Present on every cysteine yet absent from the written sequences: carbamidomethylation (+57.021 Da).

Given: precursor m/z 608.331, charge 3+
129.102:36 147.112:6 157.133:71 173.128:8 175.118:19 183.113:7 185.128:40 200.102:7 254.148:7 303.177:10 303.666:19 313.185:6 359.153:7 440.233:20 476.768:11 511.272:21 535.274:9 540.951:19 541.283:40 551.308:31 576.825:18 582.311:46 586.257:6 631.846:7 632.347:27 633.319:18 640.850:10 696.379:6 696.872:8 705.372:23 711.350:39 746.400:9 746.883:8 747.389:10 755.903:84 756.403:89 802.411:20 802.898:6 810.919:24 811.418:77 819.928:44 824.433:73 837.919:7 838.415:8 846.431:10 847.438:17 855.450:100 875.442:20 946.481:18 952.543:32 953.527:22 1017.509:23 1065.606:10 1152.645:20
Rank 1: IAQTEQSLKLEAAHQR (almost certain)
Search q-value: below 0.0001
Assignments: {"a(2)": 157.133, "y(1)": 175.118, "b(2)": 185.128, "int(AQ)": 200.102, "y(2)": 303.177, "b(3)": 313.185, "int(QTE)": 359.153, "y(3)": 440.233, "y(8)^2+": 476.768, "y(4)": 511.272, "y(10)^2+": 576.825, "y(5)": 582.311, "y(11)-H2O^2+": 631.846, "y(11)-NH3^2+": 632.347, "y(11)^2+": 640.850, "y(12)-H2O^2+": 696.379, "y(12)^2+": 705.372, "y(6)": 711.350, "y(13)-NH3^2+": 747.389, "y(13)^2+": 755.903, "y(13)^2+ iso1": 756.403, "y(14)-H2O^2+": 810.919, "y(14)-NH3^2+": 811.418, "y(14)^2+": 819.928, "y(7)": 824.433, "y(15)^2+": 855.450, "y(9)": 1065.606, "y(10)": 1152.645}

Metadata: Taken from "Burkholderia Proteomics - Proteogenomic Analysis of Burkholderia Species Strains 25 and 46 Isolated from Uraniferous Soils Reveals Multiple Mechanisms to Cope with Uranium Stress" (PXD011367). The sample material stems from Burkholderia sp. H5.7(2011). Sample details: strain: SRS-46; genome: SAMN08567954; material: cells; treatment: untreated (no uranium); dose: 0 µM uranium; time: 1 day; medium: 4 M medium with 0.04% yeast extract. Enzyme: trypsin. Run on Q Exactive.